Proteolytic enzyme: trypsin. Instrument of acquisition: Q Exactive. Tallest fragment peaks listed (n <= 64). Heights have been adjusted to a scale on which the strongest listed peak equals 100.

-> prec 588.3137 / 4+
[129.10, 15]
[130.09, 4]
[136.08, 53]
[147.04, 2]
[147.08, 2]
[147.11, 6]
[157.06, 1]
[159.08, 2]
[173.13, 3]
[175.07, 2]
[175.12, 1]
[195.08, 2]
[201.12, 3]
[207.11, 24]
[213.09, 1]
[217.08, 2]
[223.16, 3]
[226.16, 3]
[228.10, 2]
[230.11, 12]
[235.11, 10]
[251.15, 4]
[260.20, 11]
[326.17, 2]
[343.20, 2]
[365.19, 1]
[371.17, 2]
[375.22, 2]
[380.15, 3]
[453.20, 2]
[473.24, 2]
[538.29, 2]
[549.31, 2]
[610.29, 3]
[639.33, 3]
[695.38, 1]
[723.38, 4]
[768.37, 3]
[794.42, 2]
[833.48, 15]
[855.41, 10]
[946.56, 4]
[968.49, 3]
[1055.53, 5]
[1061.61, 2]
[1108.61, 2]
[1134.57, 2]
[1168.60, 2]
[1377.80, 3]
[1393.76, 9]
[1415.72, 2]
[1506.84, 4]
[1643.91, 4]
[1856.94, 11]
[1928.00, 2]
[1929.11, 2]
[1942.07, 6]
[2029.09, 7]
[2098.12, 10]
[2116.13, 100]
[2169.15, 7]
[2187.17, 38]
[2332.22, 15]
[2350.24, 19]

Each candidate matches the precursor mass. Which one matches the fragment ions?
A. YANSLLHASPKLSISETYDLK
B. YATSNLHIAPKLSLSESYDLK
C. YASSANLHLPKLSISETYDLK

Final answer: C, YASSANLHLPKLSISETYDLK.

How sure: 99%
Fragment ions: 129.10 -> y1-H2O, 130.09 -> y1-NH3, 136.08 -> imm(Y), 147.08 -> internal-SS-CO, 147.11 -> y1, 157.06 -> internal-SS-H2O, 159.08 -> internal-AS, 173.13 -> internal-LS-CO, 175.07 -> internal-SS, 201.12 -> internal-LS, 207.11 -> a2, 217.08 -> internal-SE, 223.16 -> internal-LH-CO, 226.16 -> internal-PK, 235.11 -> b2, 251.15 -> internal-LH, 260.20 -> y2, 365.19 -> internal-NLH, 375.22 -> y3, 380.15 -> internal-TYD, 538.29 -> y4, 639.33 -> y5, 768.37 -> y6, 855.41 -> y7, 968.49 -> y8, 1055.53 -> y9, 1168.60 -> y10, 1393.76 -> y12, 1506.84 -> y13, 1643.91 -> y14, 1942.07 -> y17, 2029.09 -> y18, 2098.12 -> y19-H2O, 2116.13 -> y19, 2169.15 -> y20-H2O, 2187.17 -> y20, 2350.24 -> precursor